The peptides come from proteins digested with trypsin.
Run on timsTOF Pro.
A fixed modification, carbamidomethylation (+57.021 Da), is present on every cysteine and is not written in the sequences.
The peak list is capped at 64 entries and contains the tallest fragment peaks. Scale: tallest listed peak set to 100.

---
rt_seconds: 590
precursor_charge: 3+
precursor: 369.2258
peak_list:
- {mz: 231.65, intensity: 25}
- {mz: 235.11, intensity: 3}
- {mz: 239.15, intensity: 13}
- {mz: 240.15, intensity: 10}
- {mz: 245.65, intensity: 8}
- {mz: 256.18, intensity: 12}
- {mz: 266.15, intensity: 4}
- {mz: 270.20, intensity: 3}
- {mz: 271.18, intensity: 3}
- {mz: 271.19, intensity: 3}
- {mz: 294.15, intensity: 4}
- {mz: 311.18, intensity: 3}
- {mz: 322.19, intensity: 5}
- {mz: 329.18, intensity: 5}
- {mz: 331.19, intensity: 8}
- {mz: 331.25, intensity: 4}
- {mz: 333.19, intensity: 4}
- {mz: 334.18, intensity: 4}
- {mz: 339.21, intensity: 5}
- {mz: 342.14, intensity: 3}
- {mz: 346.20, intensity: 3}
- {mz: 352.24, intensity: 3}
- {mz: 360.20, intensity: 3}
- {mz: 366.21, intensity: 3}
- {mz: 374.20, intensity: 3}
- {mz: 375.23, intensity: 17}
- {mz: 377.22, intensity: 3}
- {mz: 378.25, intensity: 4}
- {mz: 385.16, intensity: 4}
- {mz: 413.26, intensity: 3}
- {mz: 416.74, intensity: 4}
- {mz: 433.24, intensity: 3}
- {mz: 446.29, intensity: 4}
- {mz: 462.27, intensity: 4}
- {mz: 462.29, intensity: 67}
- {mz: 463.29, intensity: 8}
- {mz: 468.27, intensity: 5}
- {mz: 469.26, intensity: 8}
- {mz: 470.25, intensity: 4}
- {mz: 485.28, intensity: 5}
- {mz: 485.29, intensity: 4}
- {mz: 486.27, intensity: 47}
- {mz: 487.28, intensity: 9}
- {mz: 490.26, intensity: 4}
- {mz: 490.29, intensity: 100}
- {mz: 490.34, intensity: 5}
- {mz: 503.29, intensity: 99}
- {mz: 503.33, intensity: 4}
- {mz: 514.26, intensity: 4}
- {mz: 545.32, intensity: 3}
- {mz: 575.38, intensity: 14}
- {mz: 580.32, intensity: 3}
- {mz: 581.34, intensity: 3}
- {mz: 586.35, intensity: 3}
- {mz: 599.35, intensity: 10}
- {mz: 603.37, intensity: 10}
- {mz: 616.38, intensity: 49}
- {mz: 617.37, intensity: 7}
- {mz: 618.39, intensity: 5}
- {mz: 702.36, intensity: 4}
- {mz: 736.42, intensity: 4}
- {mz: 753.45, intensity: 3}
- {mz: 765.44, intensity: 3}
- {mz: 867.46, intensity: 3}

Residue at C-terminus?
Arginine, R.

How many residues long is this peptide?
Residues: 9.

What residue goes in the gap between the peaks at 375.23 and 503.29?
The observed gap, 128.06, agrees with the residue mass of glutamine (Q), 128.06.

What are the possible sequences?
1. VRPHIQSLR (almost certain)

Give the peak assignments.
490.29 [b4]; 503.29 [y4]; 462.29 [a4]; 616.38 [y5]; 486.27 [y4-NH3]; 375.23 [y3]; 575.38 [a5]; 239.15 [b2-NH3]; 256.18 [b2]; 599.35 [y5-NH3]; 603.37 [b5]; 245.65 [b4++]; 485.28 [y4-H2O]; 329.18 [int IQS]; 416.74 [y7-H2O++]; 736.42 [y6-NH3]; 753.45 [y6]; 271.18 [y2-NH3]; 377.22 [y6++]; 586.35 [b5-NH3]